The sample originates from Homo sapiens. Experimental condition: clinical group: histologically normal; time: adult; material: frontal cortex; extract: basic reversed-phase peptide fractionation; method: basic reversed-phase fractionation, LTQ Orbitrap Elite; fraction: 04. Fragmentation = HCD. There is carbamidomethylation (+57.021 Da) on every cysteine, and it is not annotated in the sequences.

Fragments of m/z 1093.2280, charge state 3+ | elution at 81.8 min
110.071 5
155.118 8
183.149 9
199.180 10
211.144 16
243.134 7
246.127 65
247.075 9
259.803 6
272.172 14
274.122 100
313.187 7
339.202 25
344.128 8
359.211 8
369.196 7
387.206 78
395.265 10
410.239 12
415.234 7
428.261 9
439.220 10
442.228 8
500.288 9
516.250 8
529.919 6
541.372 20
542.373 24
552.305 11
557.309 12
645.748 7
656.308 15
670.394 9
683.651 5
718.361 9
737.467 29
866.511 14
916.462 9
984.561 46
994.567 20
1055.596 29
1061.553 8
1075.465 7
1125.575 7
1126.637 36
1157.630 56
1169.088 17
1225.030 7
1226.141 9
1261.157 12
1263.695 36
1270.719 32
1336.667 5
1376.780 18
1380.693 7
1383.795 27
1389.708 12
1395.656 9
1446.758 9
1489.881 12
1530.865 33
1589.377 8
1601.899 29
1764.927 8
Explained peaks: 274.122 [b2]; 387.206 [b3]; 246.127 [a2]; 984.561 [y8]; 1263.695 [y11]; 1126.637 [y10]; 1055.596 [y9]; 1376.780 [y12]; 1169.088 [y20^2+]; 211.144 [internal-LP]; 272.172 [y2]; 1261.157 [y22^2+]; 1489.881 [y13]; 1389.708 [y24^2+]; 500.288 [b4]; 183.149 [internal-LP-CO]; 442.228 [internal-IEQA]; 1061.553 [y18^2+]; 359.211 [a3]; 1764.927 [y15]; 243.134 [internal-IE]; 1380.693 [y24-H2O^2+]; 369.196 [b3-H2O]; 313.187 [internal-QAL]; 1125.575 [y19^2+]; 110.071 [H immonium]
Top candidate: CLLIEQALSQEEVCDLLHAAPFQNILPR - 99%
Mods: only the fixed ones
Molecular formula: C144H233N39O44S2
Intensity explained: 52%
Bond coverage: 15 of 27
From protein: Cytoplasmic FMR1-interacting protein 2 (CYFIP2, Q96F07)
Position in protein: 1031-1058
Observed mass: 3276.662 Da
Residues whose order the peaks leave open: C1-L2, E5-Q6, A7-L8, E11-V13, C14-D15, P21-L26, P27-R28